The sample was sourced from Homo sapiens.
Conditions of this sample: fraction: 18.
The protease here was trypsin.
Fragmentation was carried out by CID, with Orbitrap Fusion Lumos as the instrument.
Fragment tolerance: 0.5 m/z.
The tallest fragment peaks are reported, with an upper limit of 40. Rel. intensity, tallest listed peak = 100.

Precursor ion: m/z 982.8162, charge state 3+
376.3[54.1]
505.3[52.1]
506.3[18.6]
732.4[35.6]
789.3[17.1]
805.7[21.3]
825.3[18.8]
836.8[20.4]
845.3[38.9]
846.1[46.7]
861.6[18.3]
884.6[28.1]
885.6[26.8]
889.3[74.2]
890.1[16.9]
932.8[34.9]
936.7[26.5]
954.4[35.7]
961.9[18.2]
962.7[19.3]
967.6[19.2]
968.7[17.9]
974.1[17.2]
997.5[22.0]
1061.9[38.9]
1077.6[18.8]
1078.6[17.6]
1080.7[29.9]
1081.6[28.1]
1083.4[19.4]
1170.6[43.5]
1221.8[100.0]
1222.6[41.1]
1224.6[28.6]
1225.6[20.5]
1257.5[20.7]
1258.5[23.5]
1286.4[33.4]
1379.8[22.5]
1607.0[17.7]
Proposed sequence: SSSFSDTLEESSPIAAIFDTENLEK(tmt)
Confidence: 0.99
Theoretical neutral mass: 2945.4232 Da
Error: +1.2 ppm
Bond coverage: 13 of 24
Residues whose order the peaks leave open: S1-L8, P13-A16, N22-L23
Matched peaks: y1 at 376.3 | y2 at 505.3 | y2 M+1 at 506.3 | y4 at 732.4 | b16^2 at 805.7 | b8 at 825.3 | y13^2 at 845.3 | y5 at 861.6 | y14^2 at 889.3 | y15^2 at 932.8 | b9 at 954.4 | y6 at 962.7 | y16^2 at 997.5 | y17^2 at 1061.9 | y7 at 1077.6 | b10 at 1083.4 | b11 at 1170.6 | b23^2 at 1221.8 | y8 at 1224.6 | y8 M+1 at 1225.6 | b12 at 1257.5 | b24^2 at 1286.4